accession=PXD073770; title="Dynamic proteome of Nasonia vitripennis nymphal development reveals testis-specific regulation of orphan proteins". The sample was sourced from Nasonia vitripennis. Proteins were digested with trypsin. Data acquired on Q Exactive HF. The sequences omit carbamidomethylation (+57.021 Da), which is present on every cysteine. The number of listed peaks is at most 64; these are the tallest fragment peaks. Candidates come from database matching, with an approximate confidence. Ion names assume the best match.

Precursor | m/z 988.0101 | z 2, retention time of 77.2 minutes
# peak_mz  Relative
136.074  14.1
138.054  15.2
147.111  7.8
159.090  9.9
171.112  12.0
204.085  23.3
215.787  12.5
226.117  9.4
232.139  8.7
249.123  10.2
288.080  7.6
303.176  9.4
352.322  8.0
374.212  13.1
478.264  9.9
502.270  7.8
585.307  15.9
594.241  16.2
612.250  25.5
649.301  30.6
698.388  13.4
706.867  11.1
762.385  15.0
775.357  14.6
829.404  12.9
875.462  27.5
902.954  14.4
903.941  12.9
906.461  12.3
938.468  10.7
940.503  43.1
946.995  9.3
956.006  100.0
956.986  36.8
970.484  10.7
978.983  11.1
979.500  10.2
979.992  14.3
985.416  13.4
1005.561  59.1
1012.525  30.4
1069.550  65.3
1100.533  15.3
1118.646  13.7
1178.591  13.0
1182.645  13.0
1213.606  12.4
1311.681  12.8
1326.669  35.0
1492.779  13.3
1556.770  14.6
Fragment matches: b2 171.11; y2 232.14; internal FT 249.12; y3 303.18; y4 374.21; y5 502.27; y6-CH4SO 585.31; y6 649.30; y7-CH4SO 698.39; y13²⁺ 706.87; y7 762.39; b8-H2O 775.36; y16²⁺ 829.40; y8 875.46; y17²⁺ 902.95; b9 906.46; y18²⁺ 938.47; precursor-CH4SO²⁺ 956.01; precursor-H2O²⁺ 978.98; precursor-NH3²⁺ 979.50; y9 1012.53; y10 1069.55; b11 1100.53; y11 1182.65; b12 1213.61; y12 1311.68; y15-CH4SO 1492.78; y15 1556.77
Top hit: VAFTGSTEIGHLIM[Oxidation]QAAGR [0.99]
Mods: oxidation on M14 | Theoretical neutral mass: 1973.9993 Da | Precursor mass error: +3.2 ppm | Share of listed intensity explained: 56% | Bond coverage: 16 of 18 | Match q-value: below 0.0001 | Taxon: Nasonia vitripennis | Observed mass: 1974.006 Da | Residues whose order the peaks leave open: G5-S6, G18-R19